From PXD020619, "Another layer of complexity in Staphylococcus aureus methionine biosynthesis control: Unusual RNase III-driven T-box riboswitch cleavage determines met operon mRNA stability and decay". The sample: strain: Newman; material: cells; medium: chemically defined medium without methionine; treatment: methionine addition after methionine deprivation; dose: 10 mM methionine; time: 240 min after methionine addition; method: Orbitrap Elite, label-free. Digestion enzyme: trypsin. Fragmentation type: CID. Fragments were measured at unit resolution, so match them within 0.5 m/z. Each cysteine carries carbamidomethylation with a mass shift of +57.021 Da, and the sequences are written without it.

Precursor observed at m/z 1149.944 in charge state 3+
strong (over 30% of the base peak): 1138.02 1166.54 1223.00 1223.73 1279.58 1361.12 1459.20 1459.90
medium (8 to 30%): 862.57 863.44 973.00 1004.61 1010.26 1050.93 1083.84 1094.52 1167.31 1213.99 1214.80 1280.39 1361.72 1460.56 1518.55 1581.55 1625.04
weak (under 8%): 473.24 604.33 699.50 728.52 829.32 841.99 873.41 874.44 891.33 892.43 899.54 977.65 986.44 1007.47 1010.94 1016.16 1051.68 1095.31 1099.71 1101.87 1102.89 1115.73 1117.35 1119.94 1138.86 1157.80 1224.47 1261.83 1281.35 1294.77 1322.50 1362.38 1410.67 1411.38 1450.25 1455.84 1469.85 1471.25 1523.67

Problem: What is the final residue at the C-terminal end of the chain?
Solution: That is lysine (K).

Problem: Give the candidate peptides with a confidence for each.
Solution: SLSDEPVYILGSSSGSIVAMHVLKDYPEVVKK
Match probability: 0.99
Also possible: n/a

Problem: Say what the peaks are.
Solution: 473.24 [y4] | 699.50 [y6] | 862.57 [y7] | 863.44 [y7 isotope] | 873.41 [b8-H2O] | 891.33 [b8] | 973.00 [y27 3+] | 977.65 [y8] | 986.44 [b9-H2O] | 1004.61 [b9] | 1010.26 [y28-H2O 3+ or y28-NH3 3+] | 1050.93 [y19 2+] | 1094.52 [y20 2+] | 1099.71 [b10-H2O] | 1115.73 [b22 2+] | 1138.02 [y21 2+] | 1166.54 [y22 2+] | 1213.99 [y23-H2O 2+ or y23-NH3 2+] | 1223.00 [y23 2+] | 1279.58 [y24 2+] | 1361.12 [y25 2+] | 1459.20 [y27 2+] | 1523.67 [y28 2+]

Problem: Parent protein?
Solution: Uncharacterized hydrolase SAV2581 (SAV2581, Q99R57), residues 91 to 122.

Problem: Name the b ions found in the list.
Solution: b8, b9 and b22.

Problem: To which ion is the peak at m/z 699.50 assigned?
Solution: m/z 699.50 corresponds to y6, i.e. the last 6 residues (PEVVKK), charge 1+.

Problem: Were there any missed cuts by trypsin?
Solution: Yes, 2; the enzyme did not cut after K24 and K31.